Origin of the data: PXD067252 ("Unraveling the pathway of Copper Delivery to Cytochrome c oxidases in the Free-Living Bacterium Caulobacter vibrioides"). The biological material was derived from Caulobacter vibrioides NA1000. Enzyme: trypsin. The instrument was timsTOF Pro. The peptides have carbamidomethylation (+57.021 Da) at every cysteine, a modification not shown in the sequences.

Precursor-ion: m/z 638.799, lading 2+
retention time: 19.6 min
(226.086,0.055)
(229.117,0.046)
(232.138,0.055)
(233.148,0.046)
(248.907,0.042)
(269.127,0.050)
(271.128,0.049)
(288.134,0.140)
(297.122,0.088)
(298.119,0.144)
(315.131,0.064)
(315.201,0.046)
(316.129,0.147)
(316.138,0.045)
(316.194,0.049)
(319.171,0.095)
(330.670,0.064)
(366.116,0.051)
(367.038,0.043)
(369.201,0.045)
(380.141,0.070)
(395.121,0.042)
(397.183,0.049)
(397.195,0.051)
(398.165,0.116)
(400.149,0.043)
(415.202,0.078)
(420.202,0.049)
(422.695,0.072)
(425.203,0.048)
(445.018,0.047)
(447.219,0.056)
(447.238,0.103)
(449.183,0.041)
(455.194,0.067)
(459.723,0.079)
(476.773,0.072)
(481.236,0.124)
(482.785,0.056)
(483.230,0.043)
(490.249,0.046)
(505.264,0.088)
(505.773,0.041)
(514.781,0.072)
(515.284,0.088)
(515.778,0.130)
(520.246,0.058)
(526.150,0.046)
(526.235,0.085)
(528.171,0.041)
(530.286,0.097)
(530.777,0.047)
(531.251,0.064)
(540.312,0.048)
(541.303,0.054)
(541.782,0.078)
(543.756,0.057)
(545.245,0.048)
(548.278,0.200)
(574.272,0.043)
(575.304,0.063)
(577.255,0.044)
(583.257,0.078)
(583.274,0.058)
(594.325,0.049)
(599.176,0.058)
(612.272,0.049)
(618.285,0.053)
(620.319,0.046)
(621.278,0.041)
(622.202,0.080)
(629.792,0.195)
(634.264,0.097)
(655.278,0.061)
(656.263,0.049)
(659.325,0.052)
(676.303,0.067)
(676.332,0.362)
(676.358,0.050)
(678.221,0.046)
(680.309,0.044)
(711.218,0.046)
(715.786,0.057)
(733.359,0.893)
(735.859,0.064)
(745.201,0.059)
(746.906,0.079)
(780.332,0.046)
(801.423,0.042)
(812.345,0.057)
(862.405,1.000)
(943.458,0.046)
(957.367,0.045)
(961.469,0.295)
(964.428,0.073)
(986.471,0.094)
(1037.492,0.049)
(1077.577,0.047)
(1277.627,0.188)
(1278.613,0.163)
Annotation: {"y8": 862.405, "y7": 733.359, "y6": 676.332, "y9": 961.469, "y5": 548.278, "precursor-H2O++": 629.792, "b2": 316.129, "b2-H2O": 298.119, "a2": 288.134, "y9++": 481.236, "y4": 447.238, "y3": 319.171, "b4-H2O": 526.235, "b5-H2O": 583.257, "b3": 415.202, "y8-H2O++": 422.695, "internal EGQ": 315.131, "y5-NH3": 531.251, "b7-H2O": 812.345, "y2": 232.138, "b3-H2O": 397.183, "internal VE": 229.117, "y9-H2O": 943.458, "y10++": 574.272}
Potential peptides:
1. EWVEGQTQSGR, probability 0.99
Formula: C53H81N17O20
Share of listed intensity explained: 49%
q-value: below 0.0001
Measured neutral mass: 1275.583 Da
Order not shown by the fragments: G10-R11